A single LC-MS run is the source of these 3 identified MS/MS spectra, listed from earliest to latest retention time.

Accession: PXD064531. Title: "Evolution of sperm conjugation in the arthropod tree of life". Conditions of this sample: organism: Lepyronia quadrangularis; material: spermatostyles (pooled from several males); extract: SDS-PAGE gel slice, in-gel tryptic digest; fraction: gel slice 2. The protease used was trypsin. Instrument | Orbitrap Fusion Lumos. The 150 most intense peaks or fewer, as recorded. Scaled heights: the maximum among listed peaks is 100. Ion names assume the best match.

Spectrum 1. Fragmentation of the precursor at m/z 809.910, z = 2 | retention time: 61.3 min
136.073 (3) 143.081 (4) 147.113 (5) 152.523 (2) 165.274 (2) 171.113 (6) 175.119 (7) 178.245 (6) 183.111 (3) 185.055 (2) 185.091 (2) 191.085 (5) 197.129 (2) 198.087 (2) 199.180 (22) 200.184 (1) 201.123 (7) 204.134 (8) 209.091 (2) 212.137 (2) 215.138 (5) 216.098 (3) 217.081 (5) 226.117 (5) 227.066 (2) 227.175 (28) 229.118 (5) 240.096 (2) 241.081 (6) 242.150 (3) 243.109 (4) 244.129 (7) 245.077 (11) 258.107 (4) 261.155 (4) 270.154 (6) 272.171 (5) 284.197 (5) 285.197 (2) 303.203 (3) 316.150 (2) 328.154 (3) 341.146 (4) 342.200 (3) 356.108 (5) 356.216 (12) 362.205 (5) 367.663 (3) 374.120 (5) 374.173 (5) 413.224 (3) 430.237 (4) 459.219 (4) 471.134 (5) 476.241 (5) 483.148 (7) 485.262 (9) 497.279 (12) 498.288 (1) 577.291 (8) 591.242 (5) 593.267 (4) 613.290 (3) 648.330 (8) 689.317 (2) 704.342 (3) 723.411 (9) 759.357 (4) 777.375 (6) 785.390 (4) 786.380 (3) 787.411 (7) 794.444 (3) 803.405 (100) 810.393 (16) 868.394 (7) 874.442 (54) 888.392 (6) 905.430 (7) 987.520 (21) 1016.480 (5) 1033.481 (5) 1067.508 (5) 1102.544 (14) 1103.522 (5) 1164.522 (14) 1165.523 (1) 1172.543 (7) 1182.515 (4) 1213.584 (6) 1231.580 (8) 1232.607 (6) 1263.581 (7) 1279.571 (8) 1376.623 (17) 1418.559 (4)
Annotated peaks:
147.113: y1
261.155: y2
362.205: y3
476.241: y4
577.291: y5
648.330: y6
777.375: y7
905.430: y8
1033.481: y9
1164.522: y10
1263.581: y11
227.175: b2
356.216: b3
244.129: y2-17
459.219: y4-17
759.357: y7-18
888.392: y8-17
1016.480: y9-17
199.180: a2
342.200: int(LEV)
200.184: a2 13C
1165.523: y10 13C
Proposed peptides:
#1 ILEVMQQEATNTNK, confident
Matched intensity: 24%; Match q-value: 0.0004

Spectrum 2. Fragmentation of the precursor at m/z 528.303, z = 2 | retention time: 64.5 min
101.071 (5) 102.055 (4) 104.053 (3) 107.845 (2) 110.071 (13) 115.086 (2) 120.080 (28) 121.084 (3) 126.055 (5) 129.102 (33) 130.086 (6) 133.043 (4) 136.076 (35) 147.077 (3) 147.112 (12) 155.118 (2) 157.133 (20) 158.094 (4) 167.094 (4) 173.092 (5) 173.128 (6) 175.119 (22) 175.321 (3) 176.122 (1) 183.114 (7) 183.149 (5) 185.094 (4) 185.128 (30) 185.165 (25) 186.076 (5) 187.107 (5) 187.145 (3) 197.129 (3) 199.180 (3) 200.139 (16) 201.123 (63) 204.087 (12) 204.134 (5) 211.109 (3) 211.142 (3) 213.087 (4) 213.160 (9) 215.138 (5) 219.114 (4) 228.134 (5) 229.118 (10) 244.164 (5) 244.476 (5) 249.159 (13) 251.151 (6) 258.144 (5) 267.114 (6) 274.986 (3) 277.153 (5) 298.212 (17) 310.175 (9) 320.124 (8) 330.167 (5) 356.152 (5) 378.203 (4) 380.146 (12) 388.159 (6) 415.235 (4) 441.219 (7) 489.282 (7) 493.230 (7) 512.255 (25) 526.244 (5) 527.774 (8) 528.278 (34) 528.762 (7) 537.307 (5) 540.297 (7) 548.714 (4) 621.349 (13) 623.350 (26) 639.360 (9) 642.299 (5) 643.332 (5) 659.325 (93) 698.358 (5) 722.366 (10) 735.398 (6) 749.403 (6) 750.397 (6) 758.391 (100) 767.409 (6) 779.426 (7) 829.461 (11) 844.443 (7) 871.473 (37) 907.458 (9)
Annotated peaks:
175.119: y1
441.219: y3
512.255: y4
659.325: y5
330.167: y5^2
758.391: y6
871.473: y7
185.128: b2
298.212: b3
158.094: y1-17
642.299: y5-17
157.133: a2
185.165: int(IV-28)
213.160: int(IV)
219.114: int(FA)
102.055: Imm-E
110.071: Imm-H
120.080: Imm-F
121.084: Imm-F 13C
176.122: y1 13C
Proposed peptides:
#1 ALIVFAEHR, confident
Matched intensity: 43%; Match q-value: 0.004

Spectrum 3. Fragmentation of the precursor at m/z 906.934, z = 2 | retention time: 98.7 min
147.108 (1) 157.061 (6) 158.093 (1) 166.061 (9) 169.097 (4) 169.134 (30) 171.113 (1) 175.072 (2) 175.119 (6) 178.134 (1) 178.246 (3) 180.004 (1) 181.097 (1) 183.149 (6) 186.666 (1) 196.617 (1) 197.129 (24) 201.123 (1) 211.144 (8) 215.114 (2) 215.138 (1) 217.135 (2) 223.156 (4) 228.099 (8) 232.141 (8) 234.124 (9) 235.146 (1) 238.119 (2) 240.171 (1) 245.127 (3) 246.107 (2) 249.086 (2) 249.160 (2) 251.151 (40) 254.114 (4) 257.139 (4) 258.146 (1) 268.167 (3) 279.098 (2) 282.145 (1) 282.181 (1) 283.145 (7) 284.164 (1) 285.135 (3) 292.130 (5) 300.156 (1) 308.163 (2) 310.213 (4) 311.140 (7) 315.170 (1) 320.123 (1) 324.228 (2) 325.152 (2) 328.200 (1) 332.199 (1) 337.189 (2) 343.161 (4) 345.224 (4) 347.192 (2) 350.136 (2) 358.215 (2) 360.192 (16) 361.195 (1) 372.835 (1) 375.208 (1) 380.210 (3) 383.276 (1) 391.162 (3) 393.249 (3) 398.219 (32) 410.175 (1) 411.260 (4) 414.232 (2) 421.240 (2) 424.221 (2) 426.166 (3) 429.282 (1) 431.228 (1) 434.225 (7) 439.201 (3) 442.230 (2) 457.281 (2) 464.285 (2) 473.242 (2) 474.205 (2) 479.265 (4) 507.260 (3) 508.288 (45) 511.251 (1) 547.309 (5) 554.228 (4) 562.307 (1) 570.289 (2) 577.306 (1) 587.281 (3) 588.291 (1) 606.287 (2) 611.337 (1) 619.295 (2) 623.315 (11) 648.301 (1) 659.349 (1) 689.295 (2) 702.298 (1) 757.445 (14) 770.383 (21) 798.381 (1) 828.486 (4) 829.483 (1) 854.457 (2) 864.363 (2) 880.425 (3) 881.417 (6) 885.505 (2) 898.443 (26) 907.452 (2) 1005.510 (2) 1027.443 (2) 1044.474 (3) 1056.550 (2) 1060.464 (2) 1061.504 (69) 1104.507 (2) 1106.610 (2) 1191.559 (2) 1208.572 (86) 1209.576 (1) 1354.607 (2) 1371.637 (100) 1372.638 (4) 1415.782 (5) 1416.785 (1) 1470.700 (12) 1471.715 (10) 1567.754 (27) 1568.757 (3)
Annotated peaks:
175.119: y1
232.141: y2
898.443: y7
1061.504: y8
1208.572: y9
1371.637: y10
1470.700: y11
1567.754: y12
175.072: b2
246.107: b3
343.161: b4
442.230: b5
158.093: y1-17
215.114: y2-17
880.425: y7-18
881.417: y7-17
1044.474: y8-17
1191.559: y9-17
1354.607: y10-17
157.061: b2-18
228.099: b3-18
325.152: b4-18
424.221: b5-18
587.281: b6-18
414.232: a5
169.097: int(AP)
169.134: int(PV-28)
197.129: int(PV)
268.167: int(APV)
283.145: int(YF-28)
311.140: int(YF)
360.192: int(PVY)
431.228: int(APVY)
474.205: int(YFY)
507.260: int(PVYF)
361.195: int(PVY) 13C
1209.576: y9 13C
1372.638: y10 13C
1471.715: y11 13C
1568.757: y12 13C
Proposed peptides:
#1 SSAPVYFYKFDFEGR, confident
Matched intensity: 58%; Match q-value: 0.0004